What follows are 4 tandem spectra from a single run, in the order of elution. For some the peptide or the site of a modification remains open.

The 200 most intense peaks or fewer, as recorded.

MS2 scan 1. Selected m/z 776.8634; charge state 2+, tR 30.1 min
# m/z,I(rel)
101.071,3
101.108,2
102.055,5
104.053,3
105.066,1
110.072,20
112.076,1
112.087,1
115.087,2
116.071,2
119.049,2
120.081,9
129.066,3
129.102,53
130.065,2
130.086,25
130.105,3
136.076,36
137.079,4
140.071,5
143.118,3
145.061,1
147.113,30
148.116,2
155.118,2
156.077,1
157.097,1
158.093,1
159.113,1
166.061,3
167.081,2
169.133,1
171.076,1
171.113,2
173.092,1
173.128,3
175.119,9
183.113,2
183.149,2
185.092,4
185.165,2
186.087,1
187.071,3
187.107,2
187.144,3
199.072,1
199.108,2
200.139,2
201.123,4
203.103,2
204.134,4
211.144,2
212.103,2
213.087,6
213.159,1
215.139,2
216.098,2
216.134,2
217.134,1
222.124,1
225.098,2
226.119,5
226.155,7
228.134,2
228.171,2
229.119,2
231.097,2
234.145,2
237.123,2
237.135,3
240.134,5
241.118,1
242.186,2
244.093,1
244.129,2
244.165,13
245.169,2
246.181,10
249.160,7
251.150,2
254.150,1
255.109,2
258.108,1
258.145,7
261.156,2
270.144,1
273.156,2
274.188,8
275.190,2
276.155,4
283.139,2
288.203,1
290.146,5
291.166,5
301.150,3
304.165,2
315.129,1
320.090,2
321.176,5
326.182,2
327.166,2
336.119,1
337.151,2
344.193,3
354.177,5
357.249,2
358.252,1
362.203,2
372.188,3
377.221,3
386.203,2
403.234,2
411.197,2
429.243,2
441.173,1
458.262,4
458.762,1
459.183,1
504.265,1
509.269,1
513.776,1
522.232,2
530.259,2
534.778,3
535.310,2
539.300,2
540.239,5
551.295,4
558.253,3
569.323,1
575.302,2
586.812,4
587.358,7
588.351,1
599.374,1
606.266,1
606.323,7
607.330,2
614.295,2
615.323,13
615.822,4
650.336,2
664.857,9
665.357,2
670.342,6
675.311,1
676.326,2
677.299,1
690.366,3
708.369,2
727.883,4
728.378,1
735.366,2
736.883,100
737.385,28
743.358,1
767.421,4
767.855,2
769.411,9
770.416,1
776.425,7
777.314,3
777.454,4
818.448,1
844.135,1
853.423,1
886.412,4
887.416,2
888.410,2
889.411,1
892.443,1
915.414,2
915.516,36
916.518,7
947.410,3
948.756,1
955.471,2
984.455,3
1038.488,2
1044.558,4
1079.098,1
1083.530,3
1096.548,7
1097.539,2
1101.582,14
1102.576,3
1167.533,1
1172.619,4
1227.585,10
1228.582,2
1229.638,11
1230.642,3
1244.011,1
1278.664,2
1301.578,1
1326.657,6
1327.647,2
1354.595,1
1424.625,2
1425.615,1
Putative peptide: KAADETW(+15.99)EPFASGK [tentative]
Peaks accounted for: 101.108 -> a1; 102.055 -> immonium E; 120.081 -> immonium F; 129.102 -> y1-H2O; 130.086 -> y1-NH3; 130.105 -> y1-H2O M+1; 147.113 -> y1; 148.116 -> y1 M+1; 183.113 -> b2-NH3; 187.107 -> y2-NH3; 200.139 -> b2; 204.134 -> y2; 254.150 -> b3-NH3; 273.156 -> y3-H2O; 291.166 -> y3; 344.193 -> y4-H2O; 362.203 -> y4; 386.203 -> b4; 509.269 -> y5; 606.323 -> y6; 607.330 -> y6 M+1; 677.299 -> y12 2+; 735.366 -> y7; 767.855 -> parent-H2O 2+; 947.410 -> b8; 1038.488 -> y9; 1167.533 -> y10; 1424.625 -> y13

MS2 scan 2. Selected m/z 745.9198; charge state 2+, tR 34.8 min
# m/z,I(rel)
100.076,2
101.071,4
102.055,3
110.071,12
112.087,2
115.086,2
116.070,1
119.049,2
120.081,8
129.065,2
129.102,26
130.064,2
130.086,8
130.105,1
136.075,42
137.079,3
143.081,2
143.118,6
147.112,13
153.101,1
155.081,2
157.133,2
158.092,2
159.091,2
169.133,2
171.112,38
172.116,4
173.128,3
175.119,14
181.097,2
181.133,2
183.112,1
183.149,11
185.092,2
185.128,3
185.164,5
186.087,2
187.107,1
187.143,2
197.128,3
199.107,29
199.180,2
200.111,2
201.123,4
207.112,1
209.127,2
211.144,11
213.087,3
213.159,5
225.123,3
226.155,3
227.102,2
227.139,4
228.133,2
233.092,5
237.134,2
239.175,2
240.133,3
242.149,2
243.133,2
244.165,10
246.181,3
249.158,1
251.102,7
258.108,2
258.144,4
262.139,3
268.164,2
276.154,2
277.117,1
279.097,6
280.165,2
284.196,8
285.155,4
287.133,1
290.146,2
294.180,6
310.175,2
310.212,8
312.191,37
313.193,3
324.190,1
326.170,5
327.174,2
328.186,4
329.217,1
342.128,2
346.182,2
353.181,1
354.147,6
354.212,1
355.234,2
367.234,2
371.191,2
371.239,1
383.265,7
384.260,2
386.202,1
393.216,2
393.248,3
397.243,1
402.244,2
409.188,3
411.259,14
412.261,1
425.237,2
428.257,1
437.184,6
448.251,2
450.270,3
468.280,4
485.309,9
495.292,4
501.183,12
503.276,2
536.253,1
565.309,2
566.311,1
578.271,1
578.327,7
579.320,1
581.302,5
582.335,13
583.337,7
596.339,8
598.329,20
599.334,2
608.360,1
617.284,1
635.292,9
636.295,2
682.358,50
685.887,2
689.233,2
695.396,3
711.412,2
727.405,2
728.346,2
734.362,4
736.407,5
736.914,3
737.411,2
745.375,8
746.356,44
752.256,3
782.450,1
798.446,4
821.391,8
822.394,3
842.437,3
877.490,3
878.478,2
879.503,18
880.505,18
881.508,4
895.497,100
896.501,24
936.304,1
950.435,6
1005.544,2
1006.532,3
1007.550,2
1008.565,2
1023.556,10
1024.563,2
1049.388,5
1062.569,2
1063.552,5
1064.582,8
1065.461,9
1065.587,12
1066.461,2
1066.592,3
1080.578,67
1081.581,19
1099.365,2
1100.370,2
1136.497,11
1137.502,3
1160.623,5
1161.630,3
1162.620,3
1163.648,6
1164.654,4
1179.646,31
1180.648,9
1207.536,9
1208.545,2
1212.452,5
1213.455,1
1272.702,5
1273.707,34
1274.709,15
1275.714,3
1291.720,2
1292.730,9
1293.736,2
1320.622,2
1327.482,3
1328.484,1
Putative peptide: TPIVGQPSIP(+15.99)GGPVR [fair]
Peaks accounted for: 101.071 -> immonium Q; 112.087 -> immonium R-NH3; 155.081 -> internal-GP; 158.092 -> y1-NH3; 169.133 -> internal-PV-CO; 171.112 -> a2; 172.116 -> a2 M+1; 173.128 -> internal-SI-CO; 175.119 -> y1; 181.097 -> b2-H2O; 183.112 -> internal-SI-H2O; 183.149 -> internal-PI-CO; 185.092 -> internal-PS; 185.164 -> internal-IV-CO; 186.087 -> internal-GQ; 197.128 -> internal-PV; 199.107 -> b2; 200.111 -> b2 M+1; 201.123 -> internal-SI; 211.144 -> internal-PI; 213.159 -> internal-IV; 227.139 -> internal-IP(+15.99); 284.196 -> a3; 285.155 -> internal-VGQ; 294.180 -> b3-H2O; 310.212 -> internal-PIV; 312.191 -> b3; 313.193 -> b3 M+1; 354.212 -> y3-NH3; 367.234 -> internal-PIVG; 371.191 -> internal-SIP(+15.99)G; 371.239 -> y3; 383.265 -> a4; 393.248 -> b4-H2O; 411.259 -> b4; 412.261 -> b4 M+1; 428.257 -> y4; 448.251 -> y9 2+; 450.270 -> b5-H2O; 468.280 -> b5; 495.292 -> internal-PIVGQ; 503.276 -> y10-H2O 2+; 578.327 -> b6-H2O; 581.302 -> y6-NH3; 596.339 -> b6; 598.329 -> y6; 599.334 -> y6 M+1; 695.396 -> y14 2+; 711.412 -> y7; 798.446 -> y8; 877.490 -> y9-H2O; 878.478 -> y9-NH3; 895.497 -> y9; 896.501 -> y9 M+1; 1005.544 -> y10-H2O; 1006.532 -> y10-NH3; 1023.556 -> y10; 1024.563 -> y10 M+1; 1062.569 -> y11-H2O; 1063.552 -> y11-NH3; 1080.578 -> y11; 1081.581 -> y11 M+1; 1179.646 -> y12; 1180.648 -> y12 M+1; 1292.730 -> y13; 1293.736 -> y13 M+1

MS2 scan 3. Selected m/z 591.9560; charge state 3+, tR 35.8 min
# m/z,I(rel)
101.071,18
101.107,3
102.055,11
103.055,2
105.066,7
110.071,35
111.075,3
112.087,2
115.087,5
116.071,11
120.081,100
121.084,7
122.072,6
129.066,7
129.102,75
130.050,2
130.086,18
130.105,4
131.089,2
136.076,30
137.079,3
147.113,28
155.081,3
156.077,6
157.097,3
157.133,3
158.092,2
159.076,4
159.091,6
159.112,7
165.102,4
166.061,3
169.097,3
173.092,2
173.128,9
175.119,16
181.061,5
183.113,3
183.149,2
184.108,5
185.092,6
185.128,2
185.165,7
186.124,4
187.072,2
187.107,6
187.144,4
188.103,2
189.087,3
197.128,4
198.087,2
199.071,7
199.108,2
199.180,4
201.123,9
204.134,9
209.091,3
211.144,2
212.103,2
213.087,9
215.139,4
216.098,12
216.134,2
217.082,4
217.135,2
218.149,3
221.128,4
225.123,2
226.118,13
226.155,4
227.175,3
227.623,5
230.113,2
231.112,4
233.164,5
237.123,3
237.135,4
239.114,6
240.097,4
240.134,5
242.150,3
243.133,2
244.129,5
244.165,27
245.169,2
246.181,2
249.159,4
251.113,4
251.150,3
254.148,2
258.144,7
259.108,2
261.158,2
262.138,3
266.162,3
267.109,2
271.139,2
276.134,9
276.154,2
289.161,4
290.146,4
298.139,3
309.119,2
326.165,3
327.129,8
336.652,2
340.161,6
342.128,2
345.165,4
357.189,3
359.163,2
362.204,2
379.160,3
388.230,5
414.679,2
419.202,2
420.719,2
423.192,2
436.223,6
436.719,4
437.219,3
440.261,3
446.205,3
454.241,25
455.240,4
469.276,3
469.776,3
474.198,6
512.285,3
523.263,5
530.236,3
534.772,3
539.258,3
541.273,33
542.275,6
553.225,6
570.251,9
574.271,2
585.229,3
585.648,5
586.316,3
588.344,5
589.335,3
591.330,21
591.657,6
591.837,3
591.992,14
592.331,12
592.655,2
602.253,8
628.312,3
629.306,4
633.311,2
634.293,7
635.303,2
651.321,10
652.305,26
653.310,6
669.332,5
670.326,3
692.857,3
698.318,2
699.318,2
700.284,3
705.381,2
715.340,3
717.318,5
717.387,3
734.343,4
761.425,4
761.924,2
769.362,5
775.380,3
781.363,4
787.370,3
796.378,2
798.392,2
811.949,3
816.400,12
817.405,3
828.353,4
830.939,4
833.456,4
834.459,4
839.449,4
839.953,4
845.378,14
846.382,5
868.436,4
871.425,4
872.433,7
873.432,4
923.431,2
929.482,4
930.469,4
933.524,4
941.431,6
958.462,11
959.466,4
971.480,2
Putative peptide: DKPDNFQLFQSPH(+15.99)GK [tentative]; else DKPDNFQLFQSP(+15.99)HGK [speculative]
The peaks do not settle the modification site.
Peaks accounted for for the first candidate: 101.071 -> immonium Q; 101.107 -> immonium K; 110.071 -> immonium H; 111.075 -> immonium H M+1; 120.081 -> immonium F; 121.084 -> immonium F M+1; 129.102 -> y1-H2O; 130.086 -> y1-NH3; 130.105 -> y1-H2O M+1; 131.089 -> y1-NH3 M+1; 147.113 -> y1; 157.097 -> internal-SP-CO; 185.092 -> internal-SP; 186.124 -> y2-H2O; 187.107 -> y2-NH3; 188.103 -> internal-QS-CO; 198.087 -> internal-QS-H2O; 204.134 -> y2; 213.087 -> internal-PD; 216.098 -> internal-QS; 216.134 -> a2; 226.118 -> b2-H2O; 226.155 -> internal-KP; 227.623 -> y4 2+; 233.164 -> internal-LF-CO; 242.150 -> internal-QL; 244.129 -> b2; 251.113 -> internal-PH(+15.99); 261.158 -> internal-LF; 262.138 -> y5-H2O 2+; 271.139 -> y5 2+; 276.134 -> internal-FQ; 326.165 -> y6-H2O 2+; 327.129 -> internal-PDN; 340.161 -> y3-NH3; 357.189 -> y3; 359.163 -> b6 2+; 414.679 -> b7-NH3 2+; 423.192 -> b7 2+; 454.241 -> y4; 455.240 -> y4 M+1; 474.198 -> internal-PDNF; 523.263 -> y5-H2O; 541.273 -> y5; 542.275 -> y5 M+1; 553.225 -> b5-NH3; 570.251 -> b5; 602.253 -> internal-PDNFQ; 651.321 -> y6-H2O; 652.305 -> y6-NH3; 653.310 -> y6-NH3 M+1; 669.332 -> y6; 715.340 -> internal-PDNFQL; 717.318 -> b6; 798.392 -> y7-H2O; 816.400 -> y7; 817.405 -> y7 M+1; 828.353 -> b7-NH3; 845.378 -> b7; 846.382 -> b7 M+1; 929.482 -> y8; 930.469 -> a8; 941.431 -> b8-NH3; 958.462 -> b8; 959.466 -> b8 M+1

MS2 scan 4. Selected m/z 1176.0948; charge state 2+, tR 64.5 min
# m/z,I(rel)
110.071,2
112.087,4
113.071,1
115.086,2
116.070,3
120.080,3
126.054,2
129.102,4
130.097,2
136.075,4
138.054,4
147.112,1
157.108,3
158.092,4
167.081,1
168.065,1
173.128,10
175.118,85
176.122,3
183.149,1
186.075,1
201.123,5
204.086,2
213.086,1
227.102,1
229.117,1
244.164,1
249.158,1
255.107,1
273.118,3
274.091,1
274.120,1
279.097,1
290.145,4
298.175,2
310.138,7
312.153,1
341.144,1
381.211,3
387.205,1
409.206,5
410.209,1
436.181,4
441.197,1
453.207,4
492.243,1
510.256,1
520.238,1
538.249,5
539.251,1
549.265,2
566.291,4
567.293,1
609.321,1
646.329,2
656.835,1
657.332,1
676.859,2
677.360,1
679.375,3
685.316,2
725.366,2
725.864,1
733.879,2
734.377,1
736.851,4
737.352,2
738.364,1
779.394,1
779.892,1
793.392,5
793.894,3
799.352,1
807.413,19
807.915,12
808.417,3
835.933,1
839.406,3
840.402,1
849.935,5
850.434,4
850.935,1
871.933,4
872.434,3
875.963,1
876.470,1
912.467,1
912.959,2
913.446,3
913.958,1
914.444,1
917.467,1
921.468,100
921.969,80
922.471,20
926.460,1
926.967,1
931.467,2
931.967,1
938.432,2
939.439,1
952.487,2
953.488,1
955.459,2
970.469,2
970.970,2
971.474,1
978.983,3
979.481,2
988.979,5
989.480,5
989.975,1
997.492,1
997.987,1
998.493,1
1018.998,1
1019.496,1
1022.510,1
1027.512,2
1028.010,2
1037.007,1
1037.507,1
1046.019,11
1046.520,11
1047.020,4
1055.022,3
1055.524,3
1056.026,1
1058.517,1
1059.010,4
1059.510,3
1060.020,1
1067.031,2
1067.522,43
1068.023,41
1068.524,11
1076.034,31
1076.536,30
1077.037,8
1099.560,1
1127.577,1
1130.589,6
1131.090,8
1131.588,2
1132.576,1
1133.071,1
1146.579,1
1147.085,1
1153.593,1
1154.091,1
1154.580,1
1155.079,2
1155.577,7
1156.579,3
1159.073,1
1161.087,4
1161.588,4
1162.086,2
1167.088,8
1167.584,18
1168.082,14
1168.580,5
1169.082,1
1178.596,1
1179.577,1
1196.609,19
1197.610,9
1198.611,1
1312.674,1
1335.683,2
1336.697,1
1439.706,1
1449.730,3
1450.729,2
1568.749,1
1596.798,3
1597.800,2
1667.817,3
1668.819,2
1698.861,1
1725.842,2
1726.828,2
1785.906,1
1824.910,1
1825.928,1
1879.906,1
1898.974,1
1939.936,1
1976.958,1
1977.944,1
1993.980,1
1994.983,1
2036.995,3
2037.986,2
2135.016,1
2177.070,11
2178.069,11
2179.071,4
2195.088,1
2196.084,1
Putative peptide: SLPPDVEFNRPFLC(+57.02)ILYDR [firm]
Error: -1.3 ppm; Protein: Alpha-1-antiproteinase (SERPINA1, P34955); Species: Bos taurus; Order not shown by the fragments: none
Peaks accounted for: 112.087 -> immonium R-NH3; 120.080 -> immonium F; 136.075 -> immonium Y; 157.108 -> y1-H2O; 158.092 -> y1-NH3; 173.128 -> a2; 175.118 -> y1; 176.122 -> y1 M+1; 201.123 -> b2; 213.086 -> internal-PD; 229.117 -> internal-VE; 273.118 -> y2-NH3; 274.120 -> internal-LC(+57.02); 279.097 -> internal-YD; 290.145 -> y2; 298.175 -> b3; 310.138 -> internal-PPD; 312.153 -> internal-PDV; 387.205 -> internal-LC(+57.02)I; 409.206 -> internal-PPDV; 410.209 -> internal-PPDV M+1; 436.181 -> y3-NH3; 441.197 -> internal-PDVE; 453.207 -> y3; 492.243 -> b5-H2O; 510.256 -> b5; 538.249 -> internal-PPDVE; 539.251 -> internal-PPDVE M+1; 549.265 -> y4-NH3; 566.291 -> y4; 567.293 -> y4 M+1; 609.321 -> b6; 676.859 -> y10 2+; 677.360 -> y10 2+ M+1; 679.375 -> y5; 685.316 -> internal-PPDVEF; 725.366 -> y11-NH3 2+; 725.864 -> y11-NH3 2+ M+1; 733.879 -> y11 2+; 734.377 -> y11 2+ M+1; 807.413 -> y12 2+; 807.915 -> y12 2+ M+1; 808.417 -> y12 2+ M+2; 839.406 -> y6; 840.402 -> y6 M+1; 871.933 -> y13 2+; 872.434 -> y13 2+ M+1; 912.467 -> y14-H2O 2+; 912.959 -> y14-NH3 2+; 921.468 -> y14 2+; 921.969 -> y14 2+ M+1; 922.471 -> y14 2+ M+2; 952.487 -> y7; 953.488 -> y7 M+1; 970.469 -> y15-NH3 2+; 970.970 -> y15-NH3 2+ M+1; 971.474 -> y15-NH3 2+ M+2; 978.983 -> y15 2+; 979.481 -> y15 2+ M+1; 1018.998 -> y16-NH3 2+; 1019.496 -> y16-NH3 2+ M+1; 1022.510 -> b17-H2O 2+; 1027.512 -> y16 2+; 1028.010 -> y16 2+ M+1; 1067.031 -> y17-H2O 2+; 1067.522 -> y17-NH3 2+; 1068.023 -> y17-NH3 2+ M+1; 1068.524 -> y17-NH3 2+ M+2; 1076.034 -> y17 2+; 1076.536 -> y17 2+ M+1; 1077.037 -> y17 2+ M+2; 1099.560 -> y8; 1127.577 -> a10; 1132.576 -> y18 2+; 1133.071 -> y18 2+ M+1; 1155.577 -> b10; 1156.579 -> b10 M+1; 1167.088 -> parent-H2O 2+; 1167.584 -> parent-NH3 2+; 1168.082 -> parent-NH3 2+ M+1; 1168.580 -> parent-NH3 2+ M+2; 1169.082 -> parent-NH3 2+ M+3; 1178.596 -> y9-H2O; 1179.577 -> y9-NH3; 1196.609 -> y9; 1197.610 -> y9 M+1; 1198.611 -> y9 M+2; 1335.683 -> y10-NH3; 1336.697 -> y10-NH3 M+1; 1449.730 -> y11-NH3; 1450.729 -> y11-NH3 M+1; 1596.798 -> y12-NH3; 1597.800 -> y12-NH3 M+1; 1725.842 -> y13-NH3; 1785.906 -> b15; 1824.910 -> y14-NH3; 1825.928 -> y14-NH3 M+1; 1898.974 -> b16; 1939.936 -> y15-NH3; 2036.995 -> y16-NH3; 2037.986 -> y16-NH3 M+1; 2177.070 -> b18; 2178.069 -> b18 M+1; 2179.071 -> b18 M+2

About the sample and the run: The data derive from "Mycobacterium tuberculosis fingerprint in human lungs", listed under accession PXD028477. The study covers Homo sapiens and Mycobacterium tuberculosis H37Rv. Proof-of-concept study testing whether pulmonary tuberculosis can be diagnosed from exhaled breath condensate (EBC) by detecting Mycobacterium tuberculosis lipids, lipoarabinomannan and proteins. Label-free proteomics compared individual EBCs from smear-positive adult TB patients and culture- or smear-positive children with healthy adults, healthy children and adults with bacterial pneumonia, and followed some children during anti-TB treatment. Recorded for this sample: material: exhaled breath condensate; extract: total protein, trypsin digest. Digestion: trypsin. Spectra were acquired on Q Exactive HF-X.